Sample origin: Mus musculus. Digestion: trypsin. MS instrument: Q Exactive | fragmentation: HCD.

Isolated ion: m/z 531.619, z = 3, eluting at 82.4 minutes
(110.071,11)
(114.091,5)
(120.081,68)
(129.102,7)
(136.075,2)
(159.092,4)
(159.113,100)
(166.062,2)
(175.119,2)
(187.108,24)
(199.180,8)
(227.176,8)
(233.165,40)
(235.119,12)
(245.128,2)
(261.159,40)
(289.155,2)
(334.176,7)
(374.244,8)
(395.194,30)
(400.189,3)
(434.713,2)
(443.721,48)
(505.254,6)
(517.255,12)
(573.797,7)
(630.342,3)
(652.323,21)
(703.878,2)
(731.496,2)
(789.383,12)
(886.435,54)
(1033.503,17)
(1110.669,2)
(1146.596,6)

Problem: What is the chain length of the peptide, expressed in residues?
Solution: It contains 13 residues.

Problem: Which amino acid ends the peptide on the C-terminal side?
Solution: The residue is arginine (R).

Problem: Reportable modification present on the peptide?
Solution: The answer is yes: carbamidomethylation on C10.

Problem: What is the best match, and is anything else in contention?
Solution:
1. SVFLIFPHFC(cam)LGR (firm, 99%)

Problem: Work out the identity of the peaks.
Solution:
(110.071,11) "H immonium"
(114.091,5) "?"
(120.081,68) "F immonium"
(129.102,7) "?"
(136.075,2) "?"
(159.092,4) "?"
(159.113,100) "a(2)"
(166.062,2) "?"
(175.119,2) "y(1)"
(187.108,24) "b(2)"
(199.180,8) "int(LI-28)"
(227.176,8) "int(LI)"
(233.165,40) "int(FL-28)"
(235.119,12) "int(PH)"
(245.128,2) "int(FP)"
(261.159,40) "int(FL)"
(289.155,2) "?"
(334.176,7) "b(3)"
(374.244,8) "int(FLI)"
(395.194,30) "y(6)^2"
(400.189,3) "?"
(434.713,2) "?"
(443.721,48) "y(7)^2"
(505.254,6) "y(4)"
(517.255,12) "y(8)^2"
(573.797,7) "y(9)^2"
(630.342,3) "y(10)^2"
(652.323,21) "y(5)"
(703.878,2) "y(11)^2"
(731.496,2) "?"
(789.383,12) "y(6)"
(886.435,54) "y(7)"
(1033.503,17) "y(8)"
(1110.669,2) "?"
(1146.596,6) "y(9)"

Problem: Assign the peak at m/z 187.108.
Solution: Ion b(2) is the peak at m/z 187.108: the first 2 residues (SV), charge 1+.

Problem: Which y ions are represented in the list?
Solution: y1, y4, y5, y6, y7, y8, y9, y10 and y11.